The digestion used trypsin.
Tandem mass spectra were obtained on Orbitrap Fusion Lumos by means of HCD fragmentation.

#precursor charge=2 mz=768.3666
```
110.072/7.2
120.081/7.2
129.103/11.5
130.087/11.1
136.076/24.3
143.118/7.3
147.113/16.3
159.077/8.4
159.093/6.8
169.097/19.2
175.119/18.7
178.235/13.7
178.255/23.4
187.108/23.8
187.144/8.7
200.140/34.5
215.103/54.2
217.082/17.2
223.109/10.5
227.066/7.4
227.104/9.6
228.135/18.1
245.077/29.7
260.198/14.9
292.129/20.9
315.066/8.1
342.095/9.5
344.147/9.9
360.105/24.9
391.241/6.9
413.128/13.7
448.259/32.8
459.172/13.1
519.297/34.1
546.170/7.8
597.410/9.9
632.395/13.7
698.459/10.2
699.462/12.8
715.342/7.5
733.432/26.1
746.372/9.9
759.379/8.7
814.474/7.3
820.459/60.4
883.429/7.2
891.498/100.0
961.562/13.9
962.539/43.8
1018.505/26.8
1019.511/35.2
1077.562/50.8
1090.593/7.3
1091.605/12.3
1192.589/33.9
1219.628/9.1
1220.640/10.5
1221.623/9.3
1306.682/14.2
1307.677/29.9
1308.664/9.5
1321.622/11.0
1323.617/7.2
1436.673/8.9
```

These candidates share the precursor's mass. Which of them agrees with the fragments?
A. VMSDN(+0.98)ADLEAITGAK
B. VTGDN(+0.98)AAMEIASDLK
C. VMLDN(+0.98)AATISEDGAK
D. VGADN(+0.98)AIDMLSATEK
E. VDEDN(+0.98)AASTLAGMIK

Candidate E.

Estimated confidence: 99%
Peaks accounted for: 891.498 [y9] | 820.459 [y8] | 215.103 [b2] | 1077.562 [y11] | 962.539 [y10] | 519.297 [y5] | 1192.589 [y12] | 448.259 [y4] | 245.077 [int. DE] | 733.432 [y7] | 360.105 [int. DED] | 187.108 [a2] | 217.082 [int. DE-CO] | 147.113 [y1] | 260.198 [y2] | 459.172 [b4] | 129.103 [y1-H2O] | 130.087 [y1-NH3] | 1321.622 [y13] | 344.147 [b3] | 342.095 [int. DED-H2O] | 1436.673 [y14] | 159.077 [int. AS] | 227.066 [int. DE-H2O] | 391.241 [y3]